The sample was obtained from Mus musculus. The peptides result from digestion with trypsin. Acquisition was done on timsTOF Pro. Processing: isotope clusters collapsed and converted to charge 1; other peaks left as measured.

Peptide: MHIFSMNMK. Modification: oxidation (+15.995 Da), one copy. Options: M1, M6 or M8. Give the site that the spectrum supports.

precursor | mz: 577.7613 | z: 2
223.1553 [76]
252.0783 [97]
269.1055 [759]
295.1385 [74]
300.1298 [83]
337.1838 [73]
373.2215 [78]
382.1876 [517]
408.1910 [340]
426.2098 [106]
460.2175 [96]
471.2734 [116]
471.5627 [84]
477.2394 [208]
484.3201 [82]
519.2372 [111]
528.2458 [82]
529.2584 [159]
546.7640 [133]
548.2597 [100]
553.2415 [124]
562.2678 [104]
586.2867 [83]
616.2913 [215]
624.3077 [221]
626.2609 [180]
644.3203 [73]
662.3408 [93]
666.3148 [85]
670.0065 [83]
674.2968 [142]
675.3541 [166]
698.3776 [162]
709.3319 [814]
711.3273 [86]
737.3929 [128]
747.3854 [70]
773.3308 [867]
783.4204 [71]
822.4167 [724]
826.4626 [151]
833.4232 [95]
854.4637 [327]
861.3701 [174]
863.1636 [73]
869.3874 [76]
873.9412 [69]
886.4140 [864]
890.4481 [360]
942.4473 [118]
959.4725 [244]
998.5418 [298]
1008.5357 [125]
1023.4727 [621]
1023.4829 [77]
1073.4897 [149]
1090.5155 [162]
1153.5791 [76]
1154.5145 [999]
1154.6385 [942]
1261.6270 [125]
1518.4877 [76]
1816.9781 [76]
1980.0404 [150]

There is a fit between y3 at 408.1910 and b7 at 861.3701 and M8, and none between y3 at 408.1910 and b7 at 861.3701 and M6. Take b2 at 269.1055, y6 at 773.3308 and y7 at 886.4140: this evidence fits M8 and not M1. The modified residue is M8: MHIFSMNM[+15.9949]K.

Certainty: confident
Fragment matches:
- b2, 269.11
- b3, 382.19
- y3, 408.19
- b4, 529.26
- y5-CH4SO, 562.27
- b5, 616.29
- y5, 626.26
- y6-CH4SO, 709.33
- y6, 773.33
- y7-CH4SO, 822.42
- b7, 861.37
- y7-NH3, 869.39
- y7, 886.41
- y8-CH4SO, 959.47
- y8, 1023.47
- precursor, 1154.51